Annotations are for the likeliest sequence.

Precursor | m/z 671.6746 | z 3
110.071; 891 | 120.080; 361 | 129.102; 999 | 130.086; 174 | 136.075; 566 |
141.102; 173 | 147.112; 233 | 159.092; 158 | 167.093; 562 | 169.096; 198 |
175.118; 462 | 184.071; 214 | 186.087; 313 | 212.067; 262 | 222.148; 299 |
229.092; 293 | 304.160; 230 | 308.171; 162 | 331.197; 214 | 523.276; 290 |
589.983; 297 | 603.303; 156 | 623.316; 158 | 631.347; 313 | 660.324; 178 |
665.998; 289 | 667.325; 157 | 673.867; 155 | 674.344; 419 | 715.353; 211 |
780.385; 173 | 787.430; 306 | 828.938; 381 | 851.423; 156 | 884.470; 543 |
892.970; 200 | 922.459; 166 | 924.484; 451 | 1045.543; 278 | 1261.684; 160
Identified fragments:
* 147.112 = y1
* 331.197 = y3
* 1045.543 = y8
* 523.276 = y8++
* 623.316 = y10++
* 828.938 = y14++
* 892.970 = y15++
* 229.092 = b2
* 129.102 = y1-H2O
* 130.086 = y1-NH3
* 212.067 = b2-NH3
* 665.998 = precursor-NH3+++
* 186.087 = int. QG
* 308.171 = int. H(+57.02)L
* 715.353 = int. PFYH(+57.02)L
* 110.071 = immonium H
* 120.080 = immonium F
* 136.075 = immonium Y
Top candidate: NNQGQLIAEPFYH(+57.02)LPSK
Certainty: 0.35
Precursor neutral mass: 2012.002 Da

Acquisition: Sample from Homo sapiens. Protease: trypsin. Note that the data were acquired on Q Exactive with HCD fragmentation.